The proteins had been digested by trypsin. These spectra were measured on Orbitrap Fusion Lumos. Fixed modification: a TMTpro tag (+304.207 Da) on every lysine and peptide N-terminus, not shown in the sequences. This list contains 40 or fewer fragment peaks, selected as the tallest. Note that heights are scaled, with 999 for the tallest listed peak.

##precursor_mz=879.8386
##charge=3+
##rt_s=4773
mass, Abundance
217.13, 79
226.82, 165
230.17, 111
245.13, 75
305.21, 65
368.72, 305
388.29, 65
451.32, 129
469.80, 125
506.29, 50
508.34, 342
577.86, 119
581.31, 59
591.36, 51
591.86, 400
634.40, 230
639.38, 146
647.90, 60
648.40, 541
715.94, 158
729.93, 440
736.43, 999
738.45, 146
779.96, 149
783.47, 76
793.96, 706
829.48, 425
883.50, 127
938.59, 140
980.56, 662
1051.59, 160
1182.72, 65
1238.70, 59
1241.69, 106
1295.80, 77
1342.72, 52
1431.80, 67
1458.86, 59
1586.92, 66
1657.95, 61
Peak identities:
217.13,internal PF-CO
245.13,internal PF
305.21,cleaved tag
368.72,y4 2+
451.32,y1
469.80,b3 2+
506.29,b2
508.34,y2
591.86,b5 2+
639.38,y3
648.40,b6 2+
729.93,b7 2+
736.43,y4
793.96,b8 2+
829.48,b9 2+
883.50,y5
938.59,b3
980.56,y6
1051.59,y7
1182.72,b5
1295.80,b6
1342.72,y9
1458.86,b7
1586.92,b8
1657.95,b9
Suggested sequence: SNKPFIYQAPFPMGK (99%)
PTMs: only the fixed ones
Formula: C106[13C]21H196N22[15N]6O29S
Precursor error: -1.2 ppm
Intensity explained: 80%
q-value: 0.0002
Precursor neutral mass: 2636.494 Da
Order not fixed by the main ion series: S1-N2, P4-F5